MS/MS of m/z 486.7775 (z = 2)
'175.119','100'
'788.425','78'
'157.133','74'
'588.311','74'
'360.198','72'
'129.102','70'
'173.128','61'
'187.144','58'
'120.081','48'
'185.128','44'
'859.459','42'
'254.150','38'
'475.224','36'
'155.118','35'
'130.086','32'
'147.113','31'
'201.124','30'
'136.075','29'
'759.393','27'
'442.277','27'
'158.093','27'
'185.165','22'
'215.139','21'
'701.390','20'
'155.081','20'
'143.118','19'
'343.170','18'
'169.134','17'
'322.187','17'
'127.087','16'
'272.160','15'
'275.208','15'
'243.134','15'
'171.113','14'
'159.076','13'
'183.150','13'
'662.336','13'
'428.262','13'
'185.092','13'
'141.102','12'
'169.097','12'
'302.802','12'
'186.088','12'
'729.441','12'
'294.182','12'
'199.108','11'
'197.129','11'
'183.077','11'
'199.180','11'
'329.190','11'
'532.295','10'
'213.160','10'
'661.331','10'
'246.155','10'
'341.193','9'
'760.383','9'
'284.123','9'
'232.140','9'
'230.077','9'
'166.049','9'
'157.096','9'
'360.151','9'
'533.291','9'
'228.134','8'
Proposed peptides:
1. IASIIDNAR (99%)
Modifications: none
Formula: C41H73N13O14
Precursor mass error: +0.5 ppm
Share of listed intensity explained: 49%
Bond coverage: 8 of 8
Protein: Peptidoglycan O-acyl transferase (pacB, B4EY37)
Position in protein: 269-277
Taxon: Proteus mirabilis
Residues the ladder does not order: none
Peak assignments:
175.119 → y1
788.425 → y7
157.133 → a2
588.311 → y5
360.198 → y3
173.128 → int(SI-28)
185.128 → b2
859.459 → y8
254.150 → b3-18
475.224 → y4
201.124 → int(SI)
158.093 → y1-17
701.390 → y6
343.170 → y3-17
272.160 → b3
159.076 → int(AS)
186.088 → int(NA)
246.155 → y2
230.077 → int(DN)

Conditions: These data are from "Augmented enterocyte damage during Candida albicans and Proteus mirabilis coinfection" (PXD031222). Organisms in this study: Candida albicans and Proteus mirabilis HI4320. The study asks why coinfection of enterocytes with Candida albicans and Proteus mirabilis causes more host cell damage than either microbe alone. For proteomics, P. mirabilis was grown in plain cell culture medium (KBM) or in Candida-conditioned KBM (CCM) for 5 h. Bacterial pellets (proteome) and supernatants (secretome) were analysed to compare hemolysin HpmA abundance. Conditions of this sample: strain: HI4320; medium: KBM cell culture medium; treatment: none (unconditioned medium); time: 5 h. Cleavage enzyme: trypsin. The mass spectrometer was Q Exactive HF.